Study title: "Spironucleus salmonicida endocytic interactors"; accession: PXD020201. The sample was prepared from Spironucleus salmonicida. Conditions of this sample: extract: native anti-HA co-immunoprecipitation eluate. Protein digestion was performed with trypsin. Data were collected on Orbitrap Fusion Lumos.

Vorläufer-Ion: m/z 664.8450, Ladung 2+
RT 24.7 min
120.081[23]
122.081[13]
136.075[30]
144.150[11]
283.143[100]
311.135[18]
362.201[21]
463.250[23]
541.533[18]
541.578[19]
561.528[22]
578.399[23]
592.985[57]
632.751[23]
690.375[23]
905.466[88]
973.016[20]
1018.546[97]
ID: FYLSQNLTSQK
Reliability: 99%
Close rivals: -
Formula: C60H93N15O19
Precursor mass error: -1.3 ppm
Intensity explained: 67%
Bond coverage: 5 of 10
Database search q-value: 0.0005
Source protein: Uncharacterized protein (SS50377_11239, V6LVF1)
Location: 5-15
Protein's organism: Spironucleus salmonicida
Neutral mass: 1327.675 Da
Order not shown by the fragments: F1-Y2, S4-Q5, N6-L7, S9-K11
Labelled peaks:
120.081[23] = immonium F
122.081[13] = ?
136.075[30] = immonium Y
144.150[11] = ?
283.143[100] = a(2)
311.135[18] = b(2)
362.201[21] = y(3)
463.250[23] = y(4)
541.533[18] = ?
541.578[19] = ?
561.528[22] = ?
578.399[23] = ?
592.985[57] = ?
632.751[23] = ?
690.375[23] = y(6)
905.466[88] = y(8)
973.016[20] = ?
1018.546[97] = y(9)